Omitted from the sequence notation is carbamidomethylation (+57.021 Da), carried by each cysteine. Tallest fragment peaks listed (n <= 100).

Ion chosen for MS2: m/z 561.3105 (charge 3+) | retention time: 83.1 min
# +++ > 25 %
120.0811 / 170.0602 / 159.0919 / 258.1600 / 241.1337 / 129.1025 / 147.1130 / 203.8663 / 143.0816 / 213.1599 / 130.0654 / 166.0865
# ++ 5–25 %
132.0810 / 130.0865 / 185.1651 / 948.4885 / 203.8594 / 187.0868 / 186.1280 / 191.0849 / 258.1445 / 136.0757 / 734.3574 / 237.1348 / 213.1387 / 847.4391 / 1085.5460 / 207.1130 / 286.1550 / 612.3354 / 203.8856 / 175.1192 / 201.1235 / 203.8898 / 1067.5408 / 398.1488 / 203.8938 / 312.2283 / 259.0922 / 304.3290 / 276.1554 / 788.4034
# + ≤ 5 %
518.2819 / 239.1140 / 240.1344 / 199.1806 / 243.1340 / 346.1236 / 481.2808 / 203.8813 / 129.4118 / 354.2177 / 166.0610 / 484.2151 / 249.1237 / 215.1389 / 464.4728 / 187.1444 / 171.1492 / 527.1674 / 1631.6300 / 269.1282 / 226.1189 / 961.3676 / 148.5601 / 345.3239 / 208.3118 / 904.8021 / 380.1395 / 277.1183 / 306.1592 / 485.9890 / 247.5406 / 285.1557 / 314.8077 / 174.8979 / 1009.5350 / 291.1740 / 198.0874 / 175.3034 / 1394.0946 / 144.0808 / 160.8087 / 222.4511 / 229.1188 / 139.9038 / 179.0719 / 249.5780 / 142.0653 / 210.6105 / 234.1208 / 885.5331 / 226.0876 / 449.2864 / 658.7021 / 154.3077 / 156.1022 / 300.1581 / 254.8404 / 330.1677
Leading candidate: WVLVVHTISEELEK, 0.99
Modifications: none
Molecular formula: C78H124N18O23
Calculated monoisotopic mass: 1680.9087 Da
Share of listed intensity explained: 30%
Cleavages seen: 8 of 13
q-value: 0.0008
Neutral mass: 1680.910 Da
Order taken from the database: W1-V2, L3-V5, S9-E10, E11-L12
Assigned peaks:
| m/z | ion |
|---|---|
| 129.1025 | y1-H2O |
| 130.0865 | y1-NH3 |
| 147.1130 | y1 |
| 159.0919 | Imm-W |
| 258.1445 | y2-H2O |
| 258.1600 | a2 |
| 276.1554 | y2 |
| 286.1550 | b2 |
| 312.2283 | internal VLV |
| 330.1677 | internal ISE |
| 346.1236 | internal SEE |
| 449.2864 | internal LVVH |
| 518.2819 | y4 |
| 734.3574 | y6 |
| 847.4391 | y7 |
| 948.4885 | y8 |
| 1067.5408 | y9-H2O |
| 1085.5460 | y9 |

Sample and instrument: The protease here was trypsin. Recorded on Q Exactive.